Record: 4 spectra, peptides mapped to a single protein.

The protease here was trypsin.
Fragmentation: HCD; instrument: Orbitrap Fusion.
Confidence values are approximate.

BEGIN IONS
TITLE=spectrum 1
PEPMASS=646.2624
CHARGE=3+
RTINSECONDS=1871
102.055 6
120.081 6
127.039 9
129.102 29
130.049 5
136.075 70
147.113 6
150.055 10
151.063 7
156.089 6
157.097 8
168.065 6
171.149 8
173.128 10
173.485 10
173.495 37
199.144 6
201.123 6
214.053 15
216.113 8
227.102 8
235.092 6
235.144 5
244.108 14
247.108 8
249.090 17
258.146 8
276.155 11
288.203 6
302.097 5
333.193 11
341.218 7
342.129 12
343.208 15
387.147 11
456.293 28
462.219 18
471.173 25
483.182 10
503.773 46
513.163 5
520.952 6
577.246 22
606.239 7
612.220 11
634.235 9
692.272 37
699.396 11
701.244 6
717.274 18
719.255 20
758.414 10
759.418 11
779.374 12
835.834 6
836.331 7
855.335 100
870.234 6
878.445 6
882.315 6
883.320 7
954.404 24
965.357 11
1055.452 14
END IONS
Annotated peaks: y1 +K = 147.113, y2 +E = 276.155, y4 +GE = 462.219, y5 +D = 577.246, y6 +D = 692.272, y7 +Y = 855.335, y8 +V = 954.404, y9 +T = 1055.452, b2 +TM(+15.99) = 249.090, b6 = 719.255, b7 +Y = 882.315, y1-H2O = 129.102, y2-H2O = 258.146, y14-H2O^2 = 835.834, y14-NH3^2 = 836.331, b6-H2O = 701.244, b8-H2O = 965.357, internal TV-CO = 173.128, internal TV = 201.123, internal PE = 227.102, internal DGE = 302.097, internal PED = 342.129, internal PEDE = 471.173, internal PEDEY = 634.235, imm(E) = 102.055, imm(Y) = 136.075
Call: TM(+15.99)PEDEYTVYDDGEEK
Conf.: 0.98

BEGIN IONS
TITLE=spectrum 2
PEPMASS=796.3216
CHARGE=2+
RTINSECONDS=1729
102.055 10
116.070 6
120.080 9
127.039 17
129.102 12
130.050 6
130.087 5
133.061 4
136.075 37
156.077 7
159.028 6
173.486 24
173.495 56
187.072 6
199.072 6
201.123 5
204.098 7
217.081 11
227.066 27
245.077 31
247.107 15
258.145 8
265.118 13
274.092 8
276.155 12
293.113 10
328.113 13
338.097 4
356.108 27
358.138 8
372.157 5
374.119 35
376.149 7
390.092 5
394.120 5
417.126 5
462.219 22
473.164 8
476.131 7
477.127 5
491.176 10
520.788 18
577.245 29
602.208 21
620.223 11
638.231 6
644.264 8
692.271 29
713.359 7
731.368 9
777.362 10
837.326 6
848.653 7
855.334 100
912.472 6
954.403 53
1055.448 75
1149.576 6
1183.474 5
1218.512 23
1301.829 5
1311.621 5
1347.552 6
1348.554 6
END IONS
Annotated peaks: y2 +EK = 276.155, y4 +GE = 462.219, y5 +D = 577.245, y6 +D = 692.271, y7 +Y = 855.334, y8 +V = 954.403, y9 +T = 1055.448, y10 +Y = 1218.512, y11 +E = 1347.552, b2 +ED = 245.077, b3 +E = 374.119, b5 +YT = 638.231, y1-H2O = 129.102, y1-NH3 = 130.087, y2-H2O = 258.145, y7-H2O = 837.326, b2-H2O = 227.066, b3-H2O = 356.108, b5-H2O = 620.223, a1 = 102.055, a2 = 217.081, internal GE = 187.072, internal TV = 201.123, internal YT-H2O = 247.107, internal YT = 265.118, internal EY = 293.113, internal YDD = 394.120, internal DDGE = 417.126, imm(Y) = 136.075, y11+i = 1348.554
Call: EDEYTVYDDGEEK
Conf.: 0.99

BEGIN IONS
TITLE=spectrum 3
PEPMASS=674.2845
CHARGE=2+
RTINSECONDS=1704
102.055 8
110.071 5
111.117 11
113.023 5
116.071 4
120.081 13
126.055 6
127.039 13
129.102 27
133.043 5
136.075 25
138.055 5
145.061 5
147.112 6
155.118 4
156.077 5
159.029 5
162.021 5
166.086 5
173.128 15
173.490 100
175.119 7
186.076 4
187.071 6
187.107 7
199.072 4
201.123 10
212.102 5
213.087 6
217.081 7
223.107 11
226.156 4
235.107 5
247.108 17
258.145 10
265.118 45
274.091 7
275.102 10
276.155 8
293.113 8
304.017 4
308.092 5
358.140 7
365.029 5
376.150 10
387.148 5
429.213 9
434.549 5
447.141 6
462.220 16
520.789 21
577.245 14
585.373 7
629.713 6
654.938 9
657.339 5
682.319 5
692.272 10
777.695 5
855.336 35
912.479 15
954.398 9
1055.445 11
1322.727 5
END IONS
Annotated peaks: y1 +K = 147.112, y2 +E = 276.155, y4 +GE = 462.220, y5 +D = 577.245, y6 +D = 692.272, y7 +Y = 855.336, y8 +V = 954.398, y9 +T = 1055.445, b2 +EY = 293.113, y1-H2O = 129.102, y2-H2O = 258.145, b2-H2O = 275.102, b3-H2O = 376.150, a1 = 102.055, a2 = 265.118, imm(Y) = 136.075
Call: EYTVYDDGEEK
Conf.: 0.99

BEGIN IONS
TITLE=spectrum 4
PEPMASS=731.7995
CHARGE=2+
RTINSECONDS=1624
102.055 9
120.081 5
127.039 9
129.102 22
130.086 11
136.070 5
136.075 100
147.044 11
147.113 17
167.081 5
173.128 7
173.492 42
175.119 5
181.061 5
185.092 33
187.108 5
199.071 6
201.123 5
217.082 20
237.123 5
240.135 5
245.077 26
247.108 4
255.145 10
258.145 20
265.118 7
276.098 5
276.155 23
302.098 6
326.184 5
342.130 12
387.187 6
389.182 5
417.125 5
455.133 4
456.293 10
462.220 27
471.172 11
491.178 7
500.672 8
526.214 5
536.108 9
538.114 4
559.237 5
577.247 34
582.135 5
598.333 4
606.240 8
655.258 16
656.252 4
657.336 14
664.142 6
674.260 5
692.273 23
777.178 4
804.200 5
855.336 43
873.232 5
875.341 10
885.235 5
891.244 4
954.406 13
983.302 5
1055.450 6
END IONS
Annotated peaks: y1 +K = 147.113, y2 +E = 276.155, y4 +GE = 462.220, y5 +D = 577.247, y6 +D = 692.273, y7 +Y = 855.336, y8 +V = 954.406, y9 +T = 1055.450, b2 +DE = 245.077, y1-H2O = 129.102, y1-NH3 = 130.086, y2-H2O = 258.145, y3-H2O = 387.187, y5-H2O = 559.237, y6-H2O = 674.260, b4-H2O = 491.178, a2 = 217.082, internal TV-CO = 173.128, internal TV = 201.123, internal YT-CO = 237.123, internal YT-H2O = 247.108, internal YT = 265.118, internal DGE = 302.098, internal DDGE = 417.125, imm(E) = 102.055, imm(Y) = 136.075
Call: DEYTVYDDGEEK
Conf.: 0.99

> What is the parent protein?
Vitronectin (VTN, P04004).

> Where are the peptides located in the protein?
TMPEDEYTVYDDGEEK (69-84), EDEYTVYDDGEEK (72-84), DEYTVYDDGEEK (73-84), EYTVYDDGEEK (74-84).

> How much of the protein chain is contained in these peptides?
They cover 3% of the protein, 16 of its 478 residues.